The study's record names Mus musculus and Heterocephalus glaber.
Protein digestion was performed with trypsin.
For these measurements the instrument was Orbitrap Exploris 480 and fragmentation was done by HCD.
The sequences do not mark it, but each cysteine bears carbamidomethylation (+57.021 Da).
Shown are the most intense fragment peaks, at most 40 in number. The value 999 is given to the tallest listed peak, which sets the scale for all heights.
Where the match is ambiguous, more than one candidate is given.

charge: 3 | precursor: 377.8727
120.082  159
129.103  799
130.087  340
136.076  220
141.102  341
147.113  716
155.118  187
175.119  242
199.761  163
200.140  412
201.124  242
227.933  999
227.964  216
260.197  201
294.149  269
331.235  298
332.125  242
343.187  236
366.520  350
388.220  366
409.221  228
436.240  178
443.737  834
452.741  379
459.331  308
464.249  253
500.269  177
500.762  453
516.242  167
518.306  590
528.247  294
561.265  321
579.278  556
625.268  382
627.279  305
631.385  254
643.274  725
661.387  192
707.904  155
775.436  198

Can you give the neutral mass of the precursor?
Take the m/z, subtract 1.00728, multiply what remains by 3, and you get 1130.596 Da.

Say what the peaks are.
y8-H2O^2: 443.737
y1-H2O: 129.103
y1: 147.113
y9-NH3^2: 500.762
a2: 200.140
y8^2: 452.741
y7^2: 388.220
y1-NH3: 130.087
y4: 459.331
y3: 331.235
y2: 260.197
y7: 775.436
y6: 661.387

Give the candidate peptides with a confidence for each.
NIENSDKAIK, probability 99%

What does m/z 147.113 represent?
The peak at m/z 147.113 is assigned to y1, which represents the last residue (K), charge 1+.

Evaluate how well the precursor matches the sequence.
The theoretical value, m/z 377.8717, yields a relative error of +2.8 ppm.

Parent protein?
BAG family molecular chaperone regulator 2 (BAG2, A0A0P6JGC2, Heterocephalus glaber), residues 180 to 189 (other genes whose proteins hold it: 2).

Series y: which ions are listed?
y1, y2, y3, y4, y6, y7 and y8.